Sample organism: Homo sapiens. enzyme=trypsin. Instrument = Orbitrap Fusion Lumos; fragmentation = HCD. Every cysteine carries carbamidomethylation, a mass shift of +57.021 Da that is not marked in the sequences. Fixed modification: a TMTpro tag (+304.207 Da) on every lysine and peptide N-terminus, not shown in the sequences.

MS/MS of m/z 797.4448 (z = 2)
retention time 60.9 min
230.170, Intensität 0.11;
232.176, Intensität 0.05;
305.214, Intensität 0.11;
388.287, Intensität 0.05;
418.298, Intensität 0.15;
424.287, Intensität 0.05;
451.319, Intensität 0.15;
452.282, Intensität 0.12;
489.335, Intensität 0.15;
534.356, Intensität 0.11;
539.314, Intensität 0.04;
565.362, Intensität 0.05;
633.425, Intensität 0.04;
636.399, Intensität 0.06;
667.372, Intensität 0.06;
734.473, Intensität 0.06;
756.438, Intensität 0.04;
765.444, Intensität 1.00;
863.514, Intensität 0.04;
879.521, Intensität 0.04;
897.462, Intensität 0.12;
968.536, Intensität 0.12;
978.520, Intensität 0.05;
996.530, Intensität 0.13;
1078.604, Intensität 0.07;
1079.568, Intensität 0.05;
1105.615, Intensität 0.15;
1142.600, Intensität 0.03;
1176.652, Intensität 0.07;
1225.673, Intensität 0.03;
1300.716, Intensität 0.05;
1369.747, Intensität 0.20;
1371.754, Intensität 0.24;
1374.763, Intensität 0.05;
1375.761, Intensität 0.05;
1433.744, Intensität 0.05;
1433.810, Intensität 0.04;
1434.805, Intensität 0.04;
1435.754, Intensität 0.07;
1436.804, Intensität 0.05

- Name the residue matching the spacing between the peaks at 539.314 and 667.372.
  The residue matching the gap of 128.058 is glutamine (Q), residue mass 128.059.

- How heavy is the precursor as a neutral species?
  The neutral mass is 1592.875 Da, from (m/z − 1.00728) × 2.

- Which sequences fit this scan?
  FSQETVM(ox)K
Posterior probability: 99%

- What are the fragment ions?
  305.214 [whole tag]; 424.287 [a1]; 451.319 [y1]; 452.282 [b1]; 534.356 [y2-CH4SO]; 539.314 [b2]; 633.425 [y3-CH4SO]; 667.372 [b3]; 734.473 [y4-CH4SO]; 765.444 [precursor-CH4SO^2]; 863.514 [y5-CH4SO]; 897.462 [b5]; 968.536 [a6]; 978.520 [b6-H2O]; 996.530 [b6]; 1078.604 [y7-CH4SO]; 1079.568 [b7-CH4SO]; 1142.600 [y7]

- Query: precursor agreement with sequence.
  The m/z calculates to 797.4437, so the error is +1.3 ppm.